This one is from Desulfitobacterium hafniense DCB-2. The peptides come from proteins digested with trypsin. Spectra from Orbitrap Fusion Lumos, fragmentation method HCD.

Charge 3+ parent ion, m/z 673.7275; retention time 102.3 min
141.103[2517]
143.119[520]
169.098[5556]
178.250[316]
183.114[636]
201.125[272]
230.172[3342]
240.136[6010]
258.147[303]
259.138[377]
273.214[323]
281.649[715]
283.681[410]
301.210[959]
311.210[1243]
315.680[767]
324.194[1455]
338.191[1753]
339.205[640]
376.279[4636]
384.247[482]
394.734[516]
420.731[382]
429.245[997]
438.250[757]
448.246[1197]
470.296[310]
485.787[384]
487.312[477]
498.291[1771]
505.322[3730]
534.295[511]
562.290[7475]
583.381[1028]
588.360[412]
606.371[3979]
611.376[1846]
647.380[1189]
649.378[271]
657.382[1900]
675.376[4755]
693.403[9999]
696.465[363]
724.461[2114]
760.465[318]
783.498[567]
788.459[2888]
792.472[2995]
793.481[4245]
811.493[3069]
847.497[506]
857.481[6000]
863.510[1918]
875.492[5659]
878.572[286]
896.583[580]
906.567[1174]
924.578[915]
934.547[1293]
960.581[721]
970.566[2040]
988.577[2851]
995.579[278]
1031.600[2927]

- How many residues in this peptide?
  It contains 15 residues.

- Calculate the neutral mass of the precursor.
  The neutral mass is 2018.161 Da, from (m/z − 1.00728) × 3.

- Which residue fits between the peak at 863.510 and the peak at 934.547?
  Gap: 71.037 | Match: alanine (A) | Residue mass: 71.037

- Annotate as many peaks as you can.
  y1 +K(tmt) = 376.279, y2 +E = 505.322, y3 +T = 606.371, y4 +S = 693.403, y5 +V = 792.472, y6 +A = 863.510, y7 +A = 934.547, y8 +P = 1031.600, b1 +(tmt)-A = 301.210, b2 +M(ox) = 448.246, b3 +N = 562.290, b4 +L = 675.376, b5 +L = 788.459, b6 +S = 875.492, b7 +L = 988.577, y2-H2O = 487.312, y3-H2O = 588.360, b2-CH4SO = 384.247, b3-CH4SO = 498.291, b4-CH4SO = 611.376, b5-CH4SO = 724.461, b6-CH4SO = 811.493, b6-H2O = 857.481, b7-CH4SO = 924.578, b7-H2O = 970.566, a1 = 273.214, a3 = 534.295, a4 = 647.380, a5 = 760.465, a6 = 847.497, a7 = 960.581, internal PA-CO = 141.103, internal PA = 169.098, internal LS-H2O = 183.114, internal LS = 201.125, internal PAA = 240.136, internal AVS = 258.147, internal PAAV = 339.205, cleaved tag = 230.172

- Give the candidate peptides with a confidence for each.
  (tmt)-AM(ox)NLLSLPAAVSTEK(tmt) (99%)